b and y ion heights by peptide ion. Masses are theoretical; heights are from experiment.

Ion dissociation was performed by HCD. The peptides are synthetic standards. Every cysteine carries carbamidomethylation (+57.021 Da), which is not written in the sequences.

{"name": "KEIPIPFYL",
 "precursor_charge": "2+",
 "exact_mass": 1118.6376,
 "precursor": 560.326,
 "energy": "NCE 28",
 "mzs": [132.102, 258.145, 295.165, 339.713, 371.229, 413.247, 442.234, 468.282, 539.286, 581.366, 678.419, 749.423, 825.487, 988.550],
 "intensities": [196, 34, 651, 165, 316, 12, 42, 80, 639, 818, 39, 99, 1000, 263],
 "assignment": ["y1", "b2", "y2", "b6 2+", "b3", "b7 2+", "y3", "b4", "y4", "b5", "b6", "y6", "b7", "b8"]}

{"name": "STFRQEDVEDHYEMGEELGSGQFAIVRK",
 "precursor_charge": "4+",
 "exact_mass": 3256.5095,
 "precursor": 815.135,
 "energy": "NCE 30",
 "mzs": [147.113, 303.214, 367.240, 402.282, 459.780, 503.296, 515.366, 531.806, 586.404, 588.348, 672.794, 684.339, 722.681, 733.472, 754.326, 798.718, 799.669, 818.847, 861.531, 864.385, 875.943, 884.368, 912.878, 918.552, 957.475, 977.400, 1005.584, 1041.921, 1062.605, 1092.496, 1098.463, 1126.974, 1170.490, 1199.000, 1207.523, 1263.030],
 "intensities": [51, 47, 160, 143, 115, 114, 149, 106, 388, 51, 164, 29, 34, 393, 123, 39, 111, 221, 87, 149, 91, 168, 174, 122, 203, 375, 102, 1000, 299, 105, 201, 206, 46, 53, 158, 90],
 "assignment": ["y1", "y2", "y6 2+", "y3", "y8 2+", "y9 2+", "y4", "y10 2+", "y5", "y11 2+", "b11 2+", "y18 3+", "y19 3+", "y6", "b12 2+", "y21 3+", "b21 3+", "b13 2+", "y7", "b7", "y16 2+", "b14 2+", "b15 2+", "y8", "y17 2+", "b16 2+", "y9", "b17 2+", "y10", "b9", "b18 2+", "b19 2+", "b20 2+", "b21 2+", "b10", "b22 2+"]}

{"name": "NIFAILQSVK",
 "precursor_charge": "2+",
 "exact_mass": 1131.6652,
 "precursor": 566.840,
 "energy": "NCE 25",
 "mzs": [147.113, 228.134, 246.181, 333.213, 375.203, 446.240, 453.276, 461.272, 509.818, 559.324, 574.356, 672.408, 687.440, 758.477, 800.466, 905.545],
 "intensities": [35, 411, 13, 58, 154, 89, 54, 65, 12, 36, 147, 17, 172, 301, 10, 1000],
 "assignment": ["y1", "b2", "y2", "y3", "b3", "b4", "y8 2+", "y4", "y9 2+", "b5", "y5", "b6", "y6", "y7", "b7", "y8"]}

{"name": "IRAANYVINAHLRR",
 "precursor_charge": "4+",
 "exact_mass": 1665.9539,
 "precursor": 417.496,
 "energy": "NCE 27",
 "mzs": [175.119, 206.637, 222.656, 263.658, 270.192, 291.185, 293.847, 326.704, 326.870, 341.230, 345.190, 381.224, 383.725, 394.724, 412.267, 440.267, 444.304, 446.254, 489.801, 508.288, 518.631, 526.310, 571.333, 628.355, 652.400, 689.373, 766.443, 788.441],
 "intensities": [37, 3, 1, 11, 8, 9, 16, 23, 5, 8, 22, 7, 186, 2, 32, 1000, 5, 2, 252, 1, 8, 164, 56, 5, 3, 151, 1, 15],
 "assignment": ["y1", "b4 2+", "y3 2+", "b5 2+", "b2", "y4 2+", "y7 3+", "y5 2+", "y8 3+", "b3", "b6 2+", "y9 3+", "y6 2+", "b7 2+", "b4", "y7 2+", "y3", "b12 3+", "y8 2+", "b9 2+", "y13 3+", "b5", "y9 2+", "y10 2+", "y5", "b6", "y6", "b7"]}

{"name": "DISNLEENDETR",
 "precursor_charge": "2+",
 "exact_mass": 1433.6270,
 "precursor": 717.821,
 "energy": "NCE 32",
 "mzs": [175.119, 229.118, 276.167, 316.150, 405.209, 430.193, 503.228, 520.236, 543.277, 634.279, 763.322, 892.364, 1005.448, 1119.491, 1206.523],
 "intensities": [97, 426, 199, 87, 146, 109, 15, 84, 124, 272, 616, 1000, 380, 215, 470],
 "assignment": ["y1", "b2", "y2", "b3", "y3", "b4", "y8 2+", "y4", "b5", "y5", "y6", "y7", "y8", "y9", "y10"]}

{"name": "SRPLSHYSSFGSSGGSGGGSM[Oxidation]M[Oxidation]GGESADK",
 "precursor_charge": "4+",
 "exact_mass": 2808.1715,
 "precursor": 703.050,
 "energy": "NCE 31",
 "mzs": [147.113, 244.140, 262.140, 333.177, 339.688, 405.669, 420.209, 421.219, 454.277, 464.735, 479.186, 508.251, 522.702, 532.246, 541.309, 549.251, 551.213, 570.261, 579.724, 581.786, 606.273, 608.234, 610.296, 618.279, 651.750, 653.812, 663.294, 667.290, 678.368, 697.328, 725.839, 754.350, 797.866, 810.330, 826.377, 841.432, 854.887, 883.398, 926.914, 928.464, 957.365, 1000.432, 1015.496, 1044.397, 1101.419, 1102.460, 1158.440, 1162.564, 1215.462],
 "intensities": [246, 139, 428, 238, 287, 75, 526, 403, 93, 363, 370, 273, 230, 44, 131, 94, 108, 77, 108, 142, 336, 180, 454, 54, 43, 313, 1000, 46, 299, 240, 212, 456, 211, 551, 162, 207, 209, 249, 166, 125, 163, 102, 55, 84, 87, 41, 108, 102, 85],
 "assignment": ["y1", "b2", "y2", "y3", "b6 2+", "y8 2+", "y4", "b7 2+", "b4", "b8 2+", "y9 2+", "b9 2+", "y10 2+", "b16 3+", "b5", "y5", "y11 2+", "b18 3+", "y12 2+", "b10 2+", "y6", "y13 2+", "b11 2+", "b20 3+", "y14 2+", "b12 2+", "y7", "b21 3+", "b6", "b13 2+", "b14 2+", "b15 2+", "b16 2+", "y8", "b17 2+", "b7", "b18 2+", "b19 2+", "b20 2+", "b8", "y9", "b21 2+", "b9", "y10", "y11", "b23 2+", "y12", "b10", "y13"]}

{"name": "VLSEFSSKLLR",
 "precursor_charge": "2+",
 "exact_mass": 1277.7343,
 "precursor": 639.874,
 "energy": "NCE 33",
 "mzs": [175.119, 213.160, 288.203, 300.192, 401.287, 425.761, 429.234, 490.282, 529.382, 533.798, 590.340, 616.414, 703.446, 850.515, 878.462, 979.557, 1066.589, 1179.673],
 "intensities": [234, 283, 19, 82, 45, 117, 33, 97, 35, 564, 279, 134, 379, 424, 20, 212, 1000, 59],
 "assignment": ["y1", "b2", "y2", "b3", "y3", "y7 2+", "b4", "y8 2+", "y4", "y9 2+", "y10 2+", "y5", "y6", "y7", "b8", "y8", "y9", "y10"]}